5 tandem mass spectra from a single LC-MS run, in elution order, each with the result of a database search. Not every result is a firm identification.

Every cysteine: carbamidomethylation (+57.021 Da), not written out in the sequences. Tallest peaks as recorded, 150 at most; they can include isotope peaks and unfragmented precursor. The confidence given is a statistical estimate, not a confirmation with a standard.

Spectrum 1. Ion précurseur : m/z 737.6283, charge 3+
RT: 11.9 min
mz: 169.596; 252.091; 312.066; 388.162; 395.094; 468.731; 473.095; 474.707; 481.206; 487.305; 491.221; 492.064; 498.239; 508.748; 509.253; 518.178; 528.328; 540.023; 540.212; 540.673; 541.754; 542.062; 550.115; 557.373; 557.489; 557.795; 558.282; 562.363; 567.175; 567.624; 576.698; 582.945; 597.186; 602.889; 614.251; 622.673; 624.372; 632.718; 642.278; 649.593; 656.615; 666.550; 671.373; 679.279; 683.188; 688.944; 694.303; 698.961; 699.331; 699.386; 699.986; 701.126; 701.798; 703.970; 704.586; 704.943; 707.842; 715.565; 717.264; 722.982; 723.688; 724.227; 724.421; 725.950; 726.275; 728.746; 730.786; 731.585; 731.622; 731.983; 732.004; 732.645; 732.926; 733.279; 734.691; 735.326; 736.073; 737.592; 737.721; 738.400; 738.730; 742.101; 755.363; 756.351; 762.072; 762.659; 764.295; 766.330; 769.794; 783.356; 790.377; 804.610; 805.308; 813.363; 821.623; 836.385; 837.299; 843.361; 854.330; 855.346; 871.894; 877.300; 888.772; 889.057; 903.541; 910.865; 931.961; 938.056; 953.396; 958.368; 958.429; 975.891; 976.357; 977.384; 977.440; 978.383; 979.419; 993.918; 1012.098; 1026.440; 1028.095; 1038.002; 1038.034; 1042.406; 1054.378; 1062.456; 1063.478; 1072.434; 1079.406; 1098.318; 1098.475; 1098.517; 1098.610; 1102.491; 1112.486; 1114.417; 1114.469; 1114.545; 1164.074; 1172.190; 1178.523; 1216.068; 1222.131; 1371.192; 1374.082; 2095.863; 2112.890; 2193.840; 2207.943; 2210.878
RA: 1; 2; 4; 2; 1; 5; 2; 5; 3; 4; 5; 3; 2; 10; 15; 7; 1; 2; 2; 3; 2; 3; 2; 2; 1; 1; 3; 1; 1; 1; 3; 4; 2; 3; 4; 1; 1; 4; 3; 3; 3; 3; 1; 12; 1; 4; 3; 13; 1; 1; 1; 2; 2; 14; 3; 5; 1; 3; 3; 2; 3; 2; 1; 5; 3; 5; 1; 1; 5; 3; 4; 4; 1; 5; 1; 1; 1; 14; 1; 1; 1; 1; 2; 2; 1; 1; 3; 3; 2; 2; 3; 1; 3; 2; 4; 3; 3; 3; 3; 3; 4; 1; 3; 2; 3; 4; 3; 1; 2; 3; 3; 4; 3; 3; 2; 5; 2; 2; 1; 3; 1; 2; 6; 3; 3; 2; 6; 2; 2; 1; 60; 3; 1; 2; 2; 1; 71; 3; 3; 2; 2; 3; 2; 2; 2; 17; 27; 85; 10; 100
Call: QEDTENHPKT[Phospho]PES[Phospho]APENK
Probability correct: 90%
Alternatives: n/a
Precursor mass error: +2.9 ppm
Assignments:
679.279  b11(2+)
731.622  precursor-H2O(3+)
910.865  y15-H2O(2+)
977.384  y16(2+)
837.299  b7-NH3
717.264  b6
854.330  b7
558.282  y5
756.351  y7-H3PO4
1062.456  b9-NH3

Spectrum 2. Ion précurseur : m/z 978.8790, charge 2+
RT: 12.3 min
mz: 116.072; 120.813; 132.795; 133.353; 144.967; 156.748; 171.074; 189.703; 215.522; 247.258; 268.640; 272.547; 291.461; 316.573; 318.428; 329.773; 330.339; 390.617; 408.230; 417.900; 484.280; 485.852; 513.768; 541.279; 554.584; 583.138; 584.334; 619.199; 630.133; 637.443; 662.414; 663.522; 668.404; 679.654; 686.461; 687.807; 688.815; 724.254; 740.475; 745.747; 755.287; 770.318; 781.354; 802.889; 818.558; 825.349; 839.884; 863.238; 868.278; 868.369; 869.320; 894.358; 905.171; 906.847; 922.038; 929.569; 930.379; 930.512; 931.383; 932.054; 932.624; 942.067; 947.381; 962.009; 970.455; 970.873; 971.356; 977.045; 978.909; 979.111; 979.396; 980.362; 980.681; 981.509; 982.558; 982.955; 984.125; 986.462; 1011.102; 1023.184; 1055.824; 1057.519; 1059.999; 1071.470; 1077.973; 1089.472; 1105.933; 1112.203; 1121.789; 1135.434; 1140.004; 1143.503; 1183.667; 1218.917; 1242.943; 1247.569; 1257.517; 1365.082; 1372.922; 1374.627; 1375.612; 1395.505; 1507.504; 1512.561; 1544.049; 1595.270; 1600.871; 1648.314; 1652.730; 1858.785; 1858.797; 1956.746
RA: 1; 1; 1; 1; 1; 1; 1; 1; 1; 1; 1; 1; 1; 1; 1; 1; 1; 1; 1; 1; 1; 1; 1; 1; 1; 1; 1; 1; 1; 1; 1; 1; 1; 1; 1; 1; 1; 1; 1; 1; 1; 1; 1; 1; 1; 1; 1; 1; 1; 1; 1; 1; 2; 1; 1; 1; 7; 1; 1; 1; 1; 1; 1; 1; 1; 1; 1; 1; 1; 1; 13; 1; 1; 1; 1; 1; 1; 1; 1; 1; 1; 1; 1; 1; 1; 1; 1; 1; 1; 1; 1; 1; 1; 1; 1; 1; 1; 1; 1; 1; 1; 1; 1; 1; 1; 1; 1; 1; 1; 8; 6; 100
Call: ANS[Phospho]DDERPVASDNDDEK
Probability correct: 50%
Alternatives: ANSDDERPVAS[Phospho]DNDDEK (confidence 10%)
Too few site-determining ions to place the modification firmly.
Assignments for the leading candidate:
1956.746  precursor
687.807  y12(2+)
868.278  b7
770.318  b7-H3PO4
583.138  b5
1374.627  y12
1071.470  y10-H2O
1135.434  b10
1089.472  y10
894.358  y16-H3PO4(2+)

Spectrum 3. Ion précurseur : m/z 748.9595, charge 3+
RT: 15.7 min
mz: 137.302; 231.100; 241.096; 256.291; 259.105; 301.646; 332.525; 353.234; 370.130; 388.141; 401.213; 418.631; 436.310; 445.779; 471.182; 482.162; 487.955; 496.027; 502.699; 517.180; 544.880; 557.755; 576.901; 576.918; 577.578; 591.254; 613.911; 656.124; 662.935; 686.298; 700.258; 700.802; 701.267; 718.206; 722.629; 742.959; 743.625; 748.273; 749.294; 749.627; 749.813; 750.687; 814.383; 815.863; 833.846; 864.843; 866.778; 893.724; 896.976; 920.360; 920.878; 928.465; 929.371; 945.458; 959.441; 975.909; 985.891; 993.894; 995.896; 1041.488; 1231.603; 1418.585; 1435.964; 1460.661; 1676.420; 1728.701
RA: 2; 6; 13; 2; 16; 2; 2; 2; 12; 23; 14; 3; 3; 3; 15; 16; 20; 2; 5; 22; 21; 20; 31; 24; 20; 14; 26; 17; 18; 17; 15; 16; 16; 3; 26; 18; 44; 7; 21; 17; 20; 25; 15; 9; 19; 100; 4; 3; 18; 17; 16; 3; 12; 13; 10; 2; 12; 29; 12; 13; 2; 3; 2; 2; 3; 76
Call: EEEEPM[Oxidation]DTSS[Phospho]VTHTEHYK
Probability correct: 45%
Alternatives: EEEEPM[Oxidation]DTS[Phospho]SVTHTEHYK (confidence 15%); EEEEPM[Oxidation]DTSSVT[Phospho]HTEHYK (confidence 10%); EEEEPM[Oxidation]DTSSVTHTEHY[Phospho]K (confidence 10%)
Too few site-determining ions to place the modification firmly.
Assignments for the leading candidate:
864.843  y14(2+)
1728.701  y14
993.894  y16(2+)
388.141  b3
517.180  b4
742.959  precursor-H2O(3+)
662.935  y16(3+)
920.360  y15-H2O(2+)
814.383  y6
591.254  y9(2+)
370.130  b3-H2O
929.371  y15(2+)
815.863  y14-H3PO4(2+)
231.100  a2

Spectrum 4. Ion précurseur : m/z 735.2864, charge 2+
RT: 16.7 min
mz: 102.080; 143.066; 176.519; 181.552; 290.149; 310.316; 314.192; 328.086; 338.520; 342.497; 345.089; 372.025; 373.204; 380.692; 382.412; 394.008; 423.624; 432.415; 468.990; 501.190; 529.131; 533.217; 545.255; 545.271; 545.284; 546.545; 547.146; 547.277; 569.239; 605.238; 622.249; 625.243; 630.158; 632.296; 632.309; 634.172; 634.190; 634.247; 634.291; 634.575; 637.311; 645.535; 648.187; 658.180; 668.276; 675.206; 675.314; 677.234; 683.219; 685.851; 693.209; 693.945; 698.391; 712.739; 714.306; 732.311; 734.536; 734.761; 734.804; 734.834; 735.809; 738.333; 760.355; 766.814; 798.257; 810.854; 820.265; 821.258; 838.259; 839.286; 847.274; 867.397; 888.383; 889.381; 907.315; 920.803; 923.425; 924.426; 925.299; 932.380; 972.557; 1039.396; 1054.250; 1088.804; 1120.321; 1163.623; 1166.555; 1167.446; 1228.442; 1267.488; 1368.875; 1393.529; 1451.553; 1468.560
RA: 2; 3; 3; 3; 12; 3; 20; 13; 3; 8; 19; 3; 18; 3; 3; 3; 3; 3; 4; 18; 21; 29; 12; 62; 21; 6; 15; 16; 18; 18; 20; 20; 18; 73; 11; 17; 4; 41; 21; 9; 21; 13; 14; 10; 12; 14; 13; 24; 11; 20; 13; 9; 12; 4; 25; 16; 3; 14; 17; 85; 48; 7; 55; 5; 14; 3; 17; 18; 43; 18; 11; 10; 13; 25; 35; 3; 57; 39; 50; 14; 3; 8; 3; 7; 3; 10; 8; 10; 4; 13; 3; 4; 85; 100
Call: SDTY[Phospho]YQSPTGDR
Probability correct: 98%
Alternatives: n/a
Precursor mass error: +5.1 ppm
Assignments:
632.296  y6
545.271  y5
923.425  y8
760.355  y7
925.299  b7
838.259  b6
634.247  y10(2+)
924.426  y8 isotope
529.131  b4-H2O
625.243  y10-H2O(2+)
820.265  b6-H2O
547.146  b4
1267.488  y10
290.149  y2

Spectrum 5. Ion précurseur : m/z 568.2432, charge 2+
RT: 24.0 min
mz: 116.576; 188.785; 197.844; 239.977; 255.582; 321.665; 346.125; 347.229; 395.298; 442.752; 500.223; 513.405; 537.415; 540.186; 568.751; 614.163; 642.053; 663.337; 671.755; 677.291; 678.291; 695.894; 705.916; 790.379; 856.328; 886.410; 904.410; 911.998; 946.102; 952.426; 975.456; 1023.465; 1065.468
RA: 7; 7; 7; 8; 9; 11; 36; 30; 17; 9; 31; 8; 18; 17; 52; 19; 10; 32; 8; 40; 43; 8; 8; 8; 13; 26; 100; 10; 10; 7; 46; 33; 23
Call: ACNLY[Phospho]SLSK
Probability correct: 90%
Alternatives: n/a
Precursor mass error: -5.5 ppm
Assignments:
904.410  y7
677.291  y5
346.125  b3
347.229  y3
886.410  y7-H2O
790.379  y6

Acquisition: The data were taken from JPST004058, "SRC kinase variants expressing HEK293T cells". The sample originates from Homo sapiens. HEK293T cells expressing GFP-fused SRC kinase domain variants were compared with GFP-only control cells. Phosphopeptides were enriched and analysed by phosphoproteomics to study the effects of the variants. Conditions of this sample: strain: HEK293T; material: cell lysate; extract: TiO2 phosphopeptide enrichment. Proteolytic enzyme: trypsin.